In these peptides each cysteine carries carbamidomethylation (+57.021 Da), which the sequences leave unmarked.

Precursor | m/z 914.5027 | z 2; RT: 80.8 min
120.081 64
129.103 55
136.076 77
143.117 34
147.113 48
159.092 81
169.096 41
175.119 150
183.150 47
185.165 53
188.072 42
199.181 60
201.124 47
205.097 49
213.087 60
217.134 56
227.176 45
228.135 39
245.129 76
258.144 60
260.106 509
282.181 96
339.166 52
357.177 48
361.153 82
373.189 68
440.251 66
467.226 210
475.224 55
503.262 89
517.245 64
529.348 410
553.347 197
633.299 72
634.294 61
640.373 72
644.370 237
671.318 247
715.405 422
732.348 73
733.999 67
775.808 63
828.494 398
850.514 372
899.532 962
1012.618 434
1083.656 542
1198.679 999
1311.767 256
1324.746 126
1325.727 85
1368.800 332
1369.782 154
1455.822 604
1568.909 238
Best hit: VCLSGIDAIALADQLIR
Confidence: 99%
Runners-up: none close
Intensity explained: 70%
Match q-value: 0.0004
Neutral mass: 1826.991 Da
Peak assignments: 175.119 (y1) | 529.348 (y4) | 644.370 (y5) | 715.405 (y6) | 828.494 (y7) | 899.532 (y8) | 1012.618 (y9) | 1083.656 (y10) | 1198.679 (y11) | 1311.767 (y12) | 1368.800 (y13) | 1455.822 (y14) | 1568.909 (y15) | 260.106 (b2) | 373.189 (b3) | 517.245 (b5) | 199.181 (int LI-CO) | 201.124 (int LS) | 227.176 (int LI) | 258.144 (int LSG) | 357.177 (int DQL) | 361.153 (int CLS)

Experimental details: The digest was prepared with trypsin. Instrument used: Q Exactive. Fragmentation used: HCD.